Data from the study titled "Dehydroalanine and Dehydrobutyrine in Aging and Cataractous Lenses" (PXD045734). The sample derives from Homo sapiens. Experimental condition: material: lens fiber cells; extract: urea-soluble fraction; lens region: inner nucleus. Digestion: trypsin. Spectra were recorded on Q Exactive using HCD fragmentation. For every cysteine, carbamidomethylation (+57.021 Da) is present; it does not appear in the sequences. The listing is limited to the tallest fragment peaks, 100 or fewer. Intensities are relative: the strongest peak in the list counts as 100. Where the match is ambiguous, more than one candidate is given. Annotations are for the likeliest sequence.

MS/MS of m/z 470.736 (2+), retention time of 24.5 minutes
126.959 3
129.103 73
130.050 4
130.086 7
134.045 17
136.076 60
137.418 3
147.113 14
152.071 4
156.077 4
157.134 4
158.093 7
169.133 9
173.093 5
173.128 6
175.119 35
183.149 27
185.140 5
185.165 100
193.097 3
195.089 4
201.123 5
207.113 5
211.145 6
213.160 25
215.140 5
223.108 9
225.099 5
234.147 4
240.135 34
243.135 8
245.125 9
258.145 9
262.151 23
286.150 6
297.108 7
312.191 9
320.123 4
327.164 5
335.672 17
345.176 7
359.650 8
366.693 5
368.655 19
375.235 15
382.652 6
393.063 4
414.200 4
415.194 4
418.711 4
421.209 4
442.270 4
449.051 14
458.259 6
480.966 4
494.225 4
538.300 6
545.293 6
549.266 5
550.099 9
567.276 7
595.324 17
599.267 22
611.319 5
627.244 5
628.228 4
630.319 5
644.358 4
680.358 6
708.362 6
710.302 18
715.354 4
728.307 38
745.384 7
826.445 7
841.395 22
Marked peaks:
| m/z | ion |
|---|---|
| 134.05 | y1 |
| 297.11 | y2 |
| 599.27 | y5 |
| 728.31 | y6 |
| 841.40 | y7 |
| 213.16 | b2 |
| 644.36 | b6 |
| 710.30 | y6-H2O |
| 185.17 | a2 |
| 327.16 | internal EKS-H2O |
| 345.18 | internal EKS |
| 458.26 | internal LEKS |
| 136.08 | imm. Y |
Assignment: VLEKSSYD
Probability: 0.98
Modifications: none
Formula: C41H65N9O16
Calculated mass: 939.4549 Da
Matched intensity: 37%
Cleavages seen: 5 of 7
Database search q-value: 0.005
Organism: Homo sapiens
Precursor neutral mass: 939.457 Da
Specificity: one end was not made by the enzyme
Order not shown by the fragments: K4-S6